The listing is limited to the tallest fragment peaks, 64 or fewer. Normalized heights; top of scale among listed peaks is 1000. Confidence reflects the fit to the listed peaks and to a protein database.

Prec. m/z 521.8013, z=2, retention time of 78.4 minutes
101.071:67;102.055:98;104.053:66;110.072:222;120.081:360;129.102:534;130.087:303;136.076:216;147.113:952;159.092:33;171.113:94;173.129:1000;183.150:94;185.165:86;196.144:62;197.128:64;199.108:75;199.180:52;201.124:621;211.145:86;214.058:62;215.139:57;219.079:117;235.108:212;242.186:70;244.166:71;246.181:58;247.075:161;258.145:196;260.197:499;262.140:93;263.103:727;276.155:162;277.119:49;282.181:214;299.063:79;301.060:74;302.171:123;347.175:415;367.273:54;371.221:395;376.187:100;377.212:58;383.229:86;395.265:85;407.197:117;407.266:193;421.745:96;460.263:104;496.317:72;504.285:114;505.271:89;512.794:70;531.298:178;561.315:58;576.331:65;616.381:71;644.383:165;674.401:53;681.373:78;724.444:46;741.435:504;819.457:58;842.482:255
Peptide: SITPLALPCK
Match probability: 99%
Molecular formula: C47H83N11O13S | Theoretical neutral mass: 1041.5893 Da | Error: -1.2 ppm | Explained intensity: 56% | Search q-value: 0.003 | Peptide ends: one end was not made by the enzyme | Residues the ladder does not order: S1-I2, P8-C9
Ion assignments:
101.071:67 n/a;102.055:98 n/a;104.053:66 n/a;110.072:222 n/a;120.081:360 n/a;129.102:534 y1-H2O;130.087:303 y1-NH3;136.076:216 n/a;147.113:952 y1;159.092:33 n/a;171.113:94 int(TP-CO);173.129:1000 a2;183.150:94 int(PL-CO);185.165:86 n/a;196.144:62 n/a;197.128:64 int(IT-H2O);199.108:75 int(TP);199.180:52 n/a;201.124:621 b2;211.145:86 int(PL);214.058:62 n/a;215.139:57 int(IT);219.079:117 n/a;235.108:212 n/a;242.186:70 n/a;244.166:71 n/a;246.181:58 n/a;247.075:161 n/a;258.145:196 n/a;260.197:499 n/a;262.140:93 n/a;263.103:727 n/a;276.155:162 n/a;277.119:49 n/a;282.181:214 int(PLA);299.063:79 n/a;301.060:74 n/a;302.171:123 b3;347.175:415 y3;367.273:54 n/a;371.221:395 y7 2+;376.187:100 n/a;377.212:58 n/a;383.229:86 int(TPLA);395.265:85 int(PLAL);407.197:117 n/a;407.266:193 n/a;421.745:96 y8 2+;460.263:104 y4;496.317:72 n/a;504.285:114 n/a;505.271:89 n/a;512.794:70 parent-H2O 2+;531.298:178 y5;561.315:58 n/a;576.331:65 n/a;616.381:71 n/a;644.383:165 y6;674.401:53 n/a;681.373:78 n/a;724.444:46 n/a;741.435:504 y7;819.457:58 n/a;842.482:255 y8

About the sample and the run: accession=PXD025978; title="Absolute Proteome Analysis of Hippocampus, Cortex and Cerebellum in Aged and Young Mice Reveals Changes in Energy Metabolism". Sample species: Mus musculus. Sample conditions: strain: C57BL/10J; extract: SDS lysate, MED FASP LysC and trypsin digest. Enzyme: trypsin. Acquisition: HCD on Q Exactive HF.